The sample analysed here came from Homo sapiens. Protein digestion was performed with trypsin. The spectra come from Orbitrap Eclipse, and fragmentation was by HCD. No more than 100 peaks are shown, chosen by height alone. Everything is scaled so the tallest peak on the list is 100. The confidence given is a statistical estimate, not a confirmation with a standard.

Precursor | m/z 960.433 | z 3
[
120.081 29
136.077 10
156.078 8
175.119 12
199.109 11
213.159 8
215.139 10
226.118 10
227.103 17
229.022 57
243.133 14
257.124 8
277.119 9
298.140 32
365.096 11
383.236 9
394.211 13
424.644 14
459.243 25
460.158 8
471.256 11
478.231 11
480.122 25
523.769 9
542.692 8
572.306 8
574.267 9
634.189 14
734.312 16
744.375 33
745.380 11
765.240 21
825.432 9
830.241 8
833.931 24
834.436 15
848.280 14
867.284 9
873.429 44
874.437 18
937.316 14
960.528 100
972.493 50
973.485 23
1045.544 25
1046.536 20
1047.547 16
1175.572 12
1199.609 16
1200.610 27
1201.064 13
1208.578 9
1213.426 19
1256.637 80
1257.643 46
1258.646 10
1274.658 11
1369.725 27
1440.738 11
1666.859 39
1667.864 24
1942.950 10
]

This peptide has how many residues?
The peptide has 25 residues.

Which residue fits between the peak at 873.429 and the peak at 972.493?
The peaks are 99.064 apart, matching valine (V) with residue mass 99.068.

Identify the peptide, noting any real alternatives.
[Carbamidomethyl]-M[Oxidation]C[Carbamidomethyl]DPGMTAFEPEALGNLVEGLDFHR
Probability: 85%
Competing matches: n/a

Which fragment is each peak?
120.081 (imm F); 175.119 (y1); 199.109 (int(EP-CO)); 213.159 (int(LV)); 227.103 (int(EP)); 277.119 (int(FE)); 298.140 (int(PEA)); 365.096 (b2); 459.243 (y3); 478.231 (y8-NH3(2+)); 480.122 (b3); 574.267 (y4); 634.189 (b5); 744.375 (y6); 745.380 (y6 13C); 765.240 (b6); 825.432 (y15-NH3(2+)); 833.931 (y15(2+)); 834.436 (y15(2+) 13C); 848.280 (b7-H2O); 873.429 (y7); 874.437 (y7 13C); 937.316 (b8); 972.493 (y8); 1199.609 (y10); 1200.610 (y22(2+)); 1213.426 (b10); 1256.637 (y11); 1257.643 (y11 13C); 1258.646 (y11 13C2); 1369.725 (y12); 1440.738 (y13); 1666.859 (y15); 1667.864 (y15 13C); 1942.950 (y17)